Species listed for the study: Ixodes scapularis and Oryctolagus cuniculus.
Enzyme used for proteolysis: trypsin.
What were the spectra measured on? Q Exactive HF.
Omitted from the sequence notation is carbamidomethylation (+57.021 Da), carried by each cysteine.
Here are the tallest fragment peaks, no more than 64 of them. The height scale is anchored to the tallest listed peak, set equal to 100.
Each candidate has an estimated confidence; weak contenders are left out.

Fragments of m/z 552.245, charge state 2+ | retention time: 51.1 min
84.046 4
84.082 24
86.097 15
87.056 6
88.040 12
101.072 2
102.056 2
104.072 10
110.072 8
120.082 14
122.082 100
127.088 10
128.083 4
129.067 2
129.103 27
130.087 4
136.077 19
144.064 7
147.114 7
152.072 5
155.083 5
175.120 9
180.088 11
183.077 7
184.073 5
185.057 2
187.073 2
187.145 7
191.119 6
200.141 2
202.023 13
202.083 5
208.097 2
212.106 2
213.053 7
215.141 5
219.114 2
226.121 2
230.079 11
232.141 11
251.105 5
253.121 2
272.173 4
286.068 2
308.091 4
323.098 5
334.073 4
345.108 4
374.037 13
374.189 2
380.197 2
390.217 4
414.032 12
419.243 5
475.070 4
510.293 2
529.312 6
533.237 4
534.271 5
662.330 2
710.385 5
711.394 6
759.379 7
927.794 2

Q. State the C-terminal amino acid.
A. Arginine (R).

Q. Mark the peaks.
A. 175.120 is y1+, 272.173 is y2+, 419.243 is y3+, 534.271 is y4+, 662.330 is y5+, 759.379 is y6+, 380.197 is y6++, 230.079 is b2+, 345.108 is b3+, 213.053 is b2-NH3+, 87.056 is a1+, 202.083 is a2+, 84.046 is imm(Q-NH3), 88.040 is imm(D), 101.072 is imm(Q), 120.082 is imm(F)

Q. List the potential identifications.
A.
#1 NDDPQDFPR 99%

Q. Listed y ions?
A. y1, y2, y3, y4, y5 and y6.

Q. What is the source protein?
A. Secreted protein (8023952, B7P385, Ixodes scapularis), residues 82 to 90.

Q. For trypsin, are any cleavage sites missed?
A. The peptide contains none.

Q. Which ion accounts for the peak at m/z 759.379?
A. m/z 759.379 corresponds to y6+, i.e. the last 6 residues (PQDFPR), charge 1+.